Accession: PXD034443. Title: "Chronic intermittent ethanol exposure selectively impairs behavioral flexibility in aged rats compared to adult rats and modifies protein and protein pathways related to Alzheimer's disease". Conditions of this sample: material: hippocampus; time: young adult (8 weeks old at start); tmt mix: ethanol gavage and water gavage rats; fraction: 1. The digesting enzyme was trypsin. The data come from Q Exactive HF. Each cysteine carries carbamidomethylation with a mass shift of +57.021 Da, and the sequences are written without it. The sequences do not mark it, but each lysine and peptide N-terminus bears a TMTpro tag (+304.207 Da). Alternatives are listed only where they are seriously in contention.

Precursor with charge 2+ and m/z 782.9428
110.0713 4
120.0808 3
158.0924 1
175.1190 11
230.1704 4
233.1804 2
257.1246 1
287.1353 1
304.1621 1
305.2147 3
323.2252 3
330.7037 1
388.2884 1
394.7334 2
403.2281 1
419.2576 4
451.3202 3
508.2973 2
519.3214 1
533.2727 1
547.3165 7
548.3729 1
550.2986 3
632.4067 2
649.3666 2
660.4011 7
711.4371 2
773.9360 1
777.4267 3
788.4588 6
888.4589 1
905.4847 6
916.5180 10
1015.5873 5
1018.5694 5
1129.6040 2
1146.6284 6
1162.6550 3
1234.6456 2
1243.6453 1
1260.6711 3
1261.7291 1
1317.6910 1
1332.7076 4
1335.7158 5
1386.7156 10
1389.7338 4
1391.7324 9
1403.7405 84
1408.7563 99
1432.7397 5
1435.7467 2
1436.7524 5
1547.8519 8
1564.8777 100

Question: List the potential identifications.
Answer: NQIQQVFVER
Reliability: secure

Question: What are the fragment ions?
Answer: 120.0808 = imm(F); 158.0924 = y1-17; 175.1190 = y1; 287.1353 = y2-17; 304.1621 = y2; 305.2147 = intact tag; 403.2281 = y3; 419.2576 = b1; 519.3214 = a2; 533.2727 = y4-17; 547.3165 = b2; 550.2986 = y4; 632.4067 = a3; 649.3666 = y5; 660.4011 = b3; 773.9360 = p-18^2; 777.4267 = y6; 788.4588 = b4; 888.4589 = y7-17; 905.4847 = y7; 916.5180 = b5; 1015.5873 = b6; 1018.5694 = y8; 1129.6040 = y9-17; 1146.6284 = y9; 1162.6550 = b7; 1261.7291 = b8; 1564.8777 = p

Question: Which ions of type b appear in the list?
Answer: b1, b2, b3, b4, b5, b6, b7 and b8.